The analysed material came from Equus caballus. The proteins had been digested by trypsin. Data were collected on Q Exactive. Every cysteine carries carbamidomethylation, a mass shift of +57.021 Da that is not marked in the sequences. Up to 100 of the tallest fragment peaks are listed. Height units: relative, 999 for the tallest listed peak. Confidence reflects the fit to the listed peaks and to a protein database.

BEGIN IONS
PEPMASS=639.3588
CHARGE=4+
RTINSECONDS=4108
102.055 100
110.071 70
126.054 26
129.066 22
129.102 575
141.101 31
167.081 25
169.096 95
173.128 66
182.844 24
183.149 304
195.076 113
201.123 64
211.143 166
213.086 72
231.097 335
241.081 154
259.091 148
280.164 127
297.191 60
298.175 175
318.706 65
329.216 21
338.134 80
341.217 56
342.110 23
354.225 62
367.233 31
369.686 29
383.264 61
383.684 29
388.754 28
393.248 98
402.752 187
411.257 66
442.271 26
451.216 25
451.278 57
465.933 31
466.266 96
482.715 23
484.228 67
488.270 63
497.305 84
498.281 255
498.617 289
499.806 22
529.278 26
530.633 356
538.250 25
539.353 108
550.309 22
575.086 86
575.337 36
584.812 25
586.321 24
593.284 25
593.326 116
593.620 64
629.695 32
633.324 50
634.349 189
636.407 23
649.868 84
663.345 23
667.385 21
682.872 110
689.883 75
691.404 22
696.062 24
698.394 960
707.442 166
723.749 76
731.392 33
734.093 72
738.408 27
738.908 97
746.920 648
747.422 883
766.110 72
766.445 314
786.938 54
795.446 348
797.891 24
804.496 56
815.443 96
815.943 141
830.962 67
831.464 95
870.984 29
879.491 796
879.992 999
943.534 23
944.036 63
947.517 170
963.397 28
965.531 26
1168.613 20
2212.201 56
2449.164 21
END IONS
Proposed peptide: EEPLSLKPAPPPISGPGYRPRPAK
Match probability: 90%
Lower-ranked matches: none
Modified residues: none; Elemental formula: C117H188N32O32; Error: -0.3 ppm; Intensity explained: 71%; Source protein: Fibrinogen beta chain (FGB, F6PH38); Position in protein: 58-81; Measured neutral mass: 2553.406 Da
What each peak is:
- 593.326: y(11)++
- 649.868: y(12)++
- 698.394: y(13)++
- 465.933: y(13)+++
- 746.920: y(14)++
- 498.281: y(14)+++
- 795.446: y(15)++
- 530.633: y(15)+++
- 830.962: y(16)++
- 879.491: y(17)++
- 943.534: y(18)++
- 696.062: y(20)+++
- 766.110: y(22)+++
- 259.091: b(2)
- 965.531: b(9)
- 129.102: y(1)-H2O
- 201.123: y(2)-NH3
- 297.191: y(3)-H2O
- 298.175: y(3)-NH3
- 1168.613: y(11)-NH3
- 584.812: y(11)-NH3++
- 689.883: y(13)-NH3++
- 738.408: y(14)-NH3++
- 786.938: y(15)-NH3++
- 870.984: y(17)-NH3++
- 241.081: b(2)-H2O
- 338.134: b(3)-H2O
- 451.216: b(4)-H2O
- 538.250: b(5)-H2O
- 947.517: b(9)-H2O
- 102.055: a(1)
- 231.097: a(2)
- 141.101: int PA-CO
- 169.096: int PA
- 183.149: int PL-CO
- 211.143: int PL
- 329.216: int SLK
- 411.257: int PLSL
- 539.353: int PLSLK
- 636.407: int PLSLKP
- 498.617: y(14)+++ M+1
- 747.422: y(14)++ M+1
- 831.464: y(16)++ M+1
- 879.992: y(17)++ M+1